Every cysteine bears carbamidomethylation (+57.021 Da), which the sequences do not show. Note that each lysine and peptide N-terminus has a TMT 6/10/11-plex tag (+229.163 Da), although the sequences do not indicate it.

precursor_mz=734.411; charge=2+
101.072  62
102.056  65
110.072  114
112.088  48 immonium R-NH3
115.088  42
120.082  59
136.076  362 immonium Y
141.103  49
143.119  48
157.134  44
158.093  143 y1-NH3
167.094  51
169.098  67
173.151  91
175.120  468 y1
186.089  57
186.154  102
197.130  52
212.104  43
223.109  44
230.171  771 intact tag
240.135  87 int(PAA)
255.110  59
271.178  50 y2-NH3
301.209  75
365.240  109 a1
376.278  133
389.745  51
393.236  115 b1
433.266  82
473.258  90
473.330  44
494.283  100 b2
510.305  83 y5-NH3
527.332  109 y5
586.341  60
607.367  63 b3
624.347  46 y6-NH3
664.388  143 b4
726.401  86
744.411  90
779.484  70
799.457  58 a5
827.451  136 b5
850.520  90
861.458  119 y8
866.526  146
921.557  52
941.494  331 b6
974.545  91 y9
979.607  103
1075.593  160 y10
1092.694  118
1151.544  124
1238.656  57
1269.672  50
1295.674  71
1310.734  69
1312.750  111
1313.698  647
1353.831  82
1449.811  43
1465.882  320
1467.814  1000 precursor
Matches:
1) YTLGYNPAALR: 99%
PTMs: only the fixed ones | Share of listed intensity explained: 54% | Cleavages seen: 7 of 10 | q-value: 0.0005 | Protein: ABC transporter ATP-binding protein (H16_A0776, Q0KDJ8) | Position in protein: 104-114 | Taxon: Cupriavidus necator | Order not shown by the fragments: P7-L10

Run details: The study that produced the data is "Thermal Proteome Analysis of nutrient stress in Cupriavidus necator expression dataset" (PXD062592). The sample was taken from Cupriavidus necator H16. Sample conditions: strain: H16; material: cells. Cleaved with trypsin. For these measurements the instrument was Q Exactive. Charge deconvolution was applied to those fragments whose charge was readable.